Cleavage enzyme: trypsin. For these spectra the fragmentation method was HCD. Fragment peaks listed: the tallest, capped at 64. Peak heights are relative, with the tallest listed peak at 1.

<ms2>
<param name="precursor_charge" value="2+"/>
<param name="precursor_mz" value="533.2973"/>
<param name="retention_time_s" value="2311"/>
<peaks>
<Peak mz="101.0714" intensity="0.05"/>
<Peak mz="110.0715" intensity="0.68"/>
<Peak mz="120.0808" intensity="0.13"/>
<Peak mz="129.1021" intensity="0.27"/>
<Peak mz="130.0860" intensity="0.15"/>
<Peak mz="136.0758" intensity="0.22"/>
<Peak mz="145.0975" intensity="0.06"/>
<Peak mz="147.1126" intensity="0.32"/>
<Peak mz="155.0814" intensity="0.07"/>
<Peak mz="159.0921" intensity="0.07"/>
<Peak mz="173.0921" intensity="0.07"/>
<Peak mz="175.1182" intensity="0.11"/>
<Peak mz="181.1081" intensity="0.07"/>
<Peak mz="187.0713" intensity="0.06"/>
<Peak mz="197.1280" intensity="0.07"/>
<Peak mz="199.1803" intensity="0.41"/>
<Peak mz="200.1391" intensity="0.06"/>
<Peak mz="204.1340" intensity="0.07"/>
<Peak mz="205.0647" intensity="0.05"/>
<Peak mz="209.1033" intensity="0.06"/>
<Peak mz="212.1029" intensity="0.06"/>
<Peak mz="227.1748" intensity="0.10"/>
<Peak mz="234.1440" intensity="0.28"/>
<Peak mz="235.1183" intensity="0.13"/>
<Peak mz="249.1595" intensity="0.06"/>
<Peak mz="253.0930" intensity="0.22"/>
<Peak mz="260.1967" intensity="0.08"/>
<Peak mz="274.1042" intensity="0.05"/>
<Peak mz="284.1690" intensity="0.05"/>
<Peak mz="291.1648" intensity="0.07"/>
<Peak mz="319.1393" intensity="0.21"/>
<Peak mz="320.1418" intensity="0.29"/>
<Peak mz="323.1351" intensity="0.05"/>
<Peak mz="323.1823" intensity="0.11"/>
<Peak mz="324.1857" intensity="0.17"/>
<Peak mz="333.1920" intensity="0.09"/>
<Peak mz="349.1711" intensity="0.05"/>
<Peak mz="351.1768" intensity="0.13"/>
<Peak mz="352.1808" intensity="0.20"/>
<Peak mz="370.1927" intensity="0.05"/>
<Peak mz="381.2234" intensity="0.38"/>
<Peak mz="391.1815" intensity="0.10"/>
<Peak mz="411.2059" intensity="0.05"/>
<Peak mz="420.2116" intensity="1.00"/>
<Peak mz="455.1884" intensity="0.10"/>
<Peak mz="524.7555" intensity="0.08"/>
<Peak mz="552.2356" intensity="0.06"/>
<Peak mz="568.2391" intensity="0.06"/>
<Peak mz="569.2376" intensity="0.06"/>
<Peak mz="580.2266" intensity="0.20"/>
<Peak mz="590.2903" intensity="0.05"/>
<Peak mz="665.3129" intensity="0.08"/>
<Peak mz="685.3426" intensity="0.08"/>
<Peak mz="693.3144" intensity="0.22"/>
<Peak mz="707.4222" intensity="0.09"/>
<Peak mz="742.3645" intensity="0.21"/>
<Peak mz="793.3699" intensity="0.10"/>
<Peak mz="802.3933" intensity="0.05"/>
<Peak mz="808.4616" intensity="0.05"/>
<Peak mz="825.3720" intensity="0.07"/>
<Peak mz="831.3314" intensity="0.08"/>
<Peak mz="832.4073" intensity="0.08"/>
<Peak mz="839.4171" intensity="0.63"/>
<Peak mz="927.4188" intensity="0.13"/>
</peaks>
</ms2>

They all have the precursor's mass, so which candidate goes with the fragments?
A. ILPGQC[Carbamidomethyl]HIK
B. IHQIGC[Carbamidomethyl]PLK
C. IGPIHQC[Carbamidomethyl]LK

Which one? A, ILPGQC[Carbamidomethyl]HIK.

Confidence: 0.99
Ion assignments:
- 420.21: y7++
- 110.07: immonium H
- 839.42: y7
- 199.18: a2
- 147.11: y1
- 129.10: y1-H2O
- 693.31: int PGQC[Carbamidomethyl]HI
- 742.36: y6
- 580.23: int PGQC[Carbamidomethyl]H
- 130.09: y1-NH3
- 227.17: b2
- 260.20: y2
- 685.34: y5
- 101.07: immonium Q